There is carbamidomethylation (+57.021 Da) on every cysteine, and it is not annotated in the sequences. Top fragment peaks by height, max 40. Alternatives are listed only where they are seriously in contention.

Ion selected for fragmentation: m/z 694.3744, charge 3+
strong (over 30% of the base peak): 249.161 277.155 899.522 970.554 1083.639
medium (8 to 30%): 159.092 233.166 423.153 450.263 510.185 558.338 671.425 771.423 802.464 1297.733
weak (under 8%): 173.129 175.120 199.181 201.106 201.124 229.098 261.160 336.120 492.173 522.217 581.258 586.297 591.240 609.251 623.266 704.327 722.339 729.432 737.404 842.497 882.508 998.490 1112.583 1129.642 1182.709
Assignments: 558.338 (y5), 671.425 (y6), 802.464 (y7), 899.522 (y8), 450.263 (y8++), 970.554 (y9), 1083.639 (y10), 1182.709 (y11), 1297.733 (y12), 277.155 (b2), 998.490 (b9), 249.161 (a2), 173.129 (int(LS-CO)), 201.124 (int(LS)), 336.120 (int(GYD)), 423.153 (int(SGYD))
Putative peptide: YLLSSGYDVIAPMLTRPGK
Confidence: near certain, 99%
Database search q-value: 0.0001
Neutral mass: 2080.101 Da
Order not shown by the fragments: Y1-L2, L3-Y7, T15-K19

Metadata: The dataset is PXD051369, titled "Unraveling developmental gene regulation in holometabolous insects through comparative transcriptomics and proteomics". The sample was obtained from Bombyx mori. The sample: material: whole animal; time: pupa, day 3 post-pupation; stage: pupa. For digestion, trypsin was used. These are HCD spectra acquired on Orbitrap Exploris 480.